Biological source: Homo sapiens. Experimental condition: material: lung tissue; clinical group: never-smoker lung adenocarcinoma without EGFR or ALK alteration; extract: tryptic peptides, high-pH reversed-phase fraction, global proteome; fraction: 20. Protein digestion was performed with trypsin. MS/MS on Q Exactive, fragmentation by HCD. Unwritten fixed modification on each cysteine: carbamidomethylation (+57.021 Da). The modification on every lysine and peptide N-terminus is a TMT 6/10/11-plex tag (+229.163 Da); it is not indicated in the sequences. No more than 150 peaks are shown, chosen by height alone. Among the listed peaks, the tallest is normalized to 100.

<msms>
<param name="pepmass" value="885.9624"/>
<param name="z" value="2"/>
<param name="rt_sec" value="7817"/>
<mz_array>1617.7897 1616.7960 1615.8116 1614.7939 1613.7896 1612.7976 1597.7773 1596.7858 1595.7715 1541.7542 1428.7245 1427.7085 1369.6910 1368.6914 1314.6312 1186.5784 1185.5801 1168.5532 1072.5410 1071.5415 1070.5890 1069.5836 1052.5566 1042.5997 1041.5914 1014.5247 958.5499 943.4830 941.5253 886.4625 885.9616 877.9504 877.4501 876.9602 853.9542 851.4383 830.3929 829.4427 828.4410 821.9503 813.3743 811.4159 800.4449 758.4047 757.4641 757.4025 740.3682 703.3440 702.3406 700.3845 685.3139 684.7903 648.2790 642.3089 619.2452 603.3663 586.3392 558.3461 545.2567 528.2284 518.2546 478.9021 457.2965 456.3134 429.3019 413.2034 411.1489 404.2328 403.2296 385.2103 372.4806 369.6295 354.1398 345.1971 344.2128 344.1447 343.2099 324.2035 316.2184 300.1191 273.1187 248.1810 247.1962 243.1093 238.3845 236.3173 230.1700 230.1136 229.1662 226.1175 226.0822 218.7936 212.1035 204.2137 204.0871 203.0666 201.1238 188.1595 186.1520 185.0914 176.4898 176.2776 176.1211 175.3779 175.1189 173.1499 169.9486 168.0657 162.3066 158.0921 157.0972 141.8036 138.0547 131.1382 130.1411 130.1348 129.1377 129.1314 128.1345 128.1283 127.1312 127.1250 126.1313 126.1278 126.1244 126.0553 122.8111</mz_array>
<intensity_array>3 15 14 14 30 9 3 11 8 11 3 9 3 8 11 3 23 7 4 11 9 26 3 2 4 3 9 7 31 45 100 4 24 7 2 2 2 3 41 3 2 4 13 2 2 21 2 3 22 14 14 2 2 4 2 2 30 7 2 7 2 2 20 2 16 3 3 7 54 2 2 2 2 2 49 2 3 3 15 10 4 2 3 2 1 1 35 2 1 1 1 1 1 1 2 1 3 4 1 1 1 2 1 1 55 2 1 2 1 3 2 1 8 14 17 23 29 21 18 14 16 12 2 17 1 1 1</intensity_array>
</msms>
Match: NLENGALQPSDLDR
Match confidence: near certain, 99%
Alternatives: n/a
Mods: only the fixed ones; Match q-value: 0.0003; Protein: Serine/threonine-protein kinase 24 (STK24, Q9Y6E0); Protein positions: 348-361; Organism: Homo sapiens
What each peak is:
| m/z | ion |
|---|---|
| 126.1244 | tag reporter |
| 126.1278 | tag reporter |
| 126.1313 | tag reporter |
| 127.1250 | tag reporter |
| 127.1312 | tag reporter |
| 128.1283 | tag reporter |
| 128.1345 | tag reporter |
| 129.1314 | tag reporter |
| 129.1377 | tag reporter |
| 130.1348 | tag reporter |
| 130.1411 | tag reporter |
| 131.1382 | tag reporter |
| 157.0972 | int PS-CO |
| 158.0921 | y1-NH3 |
| 175.1189 | y1 |
| 176.1211 | y1 iso1 |
| 185.0914 | int PS |
| 203.0666 | int SD |
| 226.1175 | int QP |
| 230.1700 | intact tag |
| 243.1093 | int NGA |
| 273.1187 | y2-NH3 |
| 300.1191 | int PSD |
| 316.2184 | a1 |
| 344.1447 | int DLD |
| 344.2128 | b1 |
| 403.2296 | y3 |
| 404.2328 | y3 iso1 |
| 413.2034 | int PSDL |
| 429.3019 | a2 |
| 457.2965 | b2 |
| 518.2546 | y4 |
| 528.2284 | int PSDLD |
| 558.3461 | a3 |
| 586.3392 | b3 |
| 685.3139 | y6-NH3 |
| 700.3845 | b4 |
| 702.3406 | y6 |
| 703.3440 | y6 iso1 |
| 757.4025 | b5 |
| 758.4047 | b5 iso1 |
| 800.4449 | a6 |
| 811.4159 | b6-NH3 |
| 813.3743 | y7-NH3 |
| 828.4410 | b6 |
| 829.4427 | b6 iso1 |
| 830.3929 | y7 |
| 876.9602 | p-H2O^2+ |
| 877.4501 | p-NH3^2+ |
| 877.9504 | p-NH3^2+ iso1 |
| 885.9616 | p^2+ |
| 886.4625 | p^2+ iso1 |
| 941.5253 | b7 |
| 943.4830 | y8 |
| 1014.5247 | y9 |
| 1041.5914 | a8 |
| 1042.5997 | a8 iso1 |
| 1052.5566 | b8-NH3 |
| 1069.5836 | b8 |
| 1070.5890 | b8 iso1 |
| 1071.5415 | y10 |
| 1072.5410 | y10 iso1 |
| 1168.5532 | y11-NH3 |
| 1185.5801 | y11 |
| 1186.5784 | y11 iso1 |
| 1314.6312 | y12 |
| 1368.6914 | b11 |
| 1369.6910 | b11 iso1 |
| 1427.7085 | y13 |